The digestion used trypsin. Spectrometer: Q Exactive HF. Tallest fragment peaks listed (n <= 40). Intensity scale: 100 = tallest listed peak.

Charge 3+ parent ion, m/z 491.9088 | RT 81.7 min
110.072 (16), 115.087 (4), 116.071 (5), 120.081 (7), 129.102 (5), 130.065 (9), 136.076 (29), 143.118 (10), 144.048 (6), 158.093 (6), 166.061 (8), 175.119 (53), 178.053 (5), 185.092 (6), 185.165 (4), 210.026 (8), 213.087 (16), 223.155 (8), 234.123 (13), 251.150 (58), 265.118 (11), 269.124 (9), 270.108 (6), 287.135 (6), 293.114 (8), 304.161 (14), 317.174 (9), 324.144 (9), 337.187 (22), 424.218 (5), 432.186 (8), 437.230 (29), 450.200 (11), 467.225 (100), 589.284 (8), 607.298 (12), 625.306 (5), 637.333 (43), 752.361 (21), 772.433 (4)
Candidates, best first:
#1 LHWTSPDGIYER [very high]
Molecular formula: C67H96N18O20; Calculated mass: 1472.7048 Da; Cleavages seen: 8 of 11; Precursor neutral mass: 1472.705 Da; Order not fixed by the main ion series: L1-H2, T4-S5, G8-I9
What each peak is: 175.119 is y1; 304.161 is y2; 467.225 is y3; 637.333 is y5; 752.361 is y6; 251.150 is b2; 437.230 is b3; 625.306 is b5; 158.093 is y1-17; 287.135 is y2-17; 450.200 is y3-17; 607.298 is b5-18; 223.155 is a2; 185.092 is int(SP); 213.087 is int(PD); 265.118 is int(YE-28); 270.108 is int(PDG); 293.114 is int(YE); 324.144 is int(HW); 110.072 is imm(H); 136.076 is imm(Y)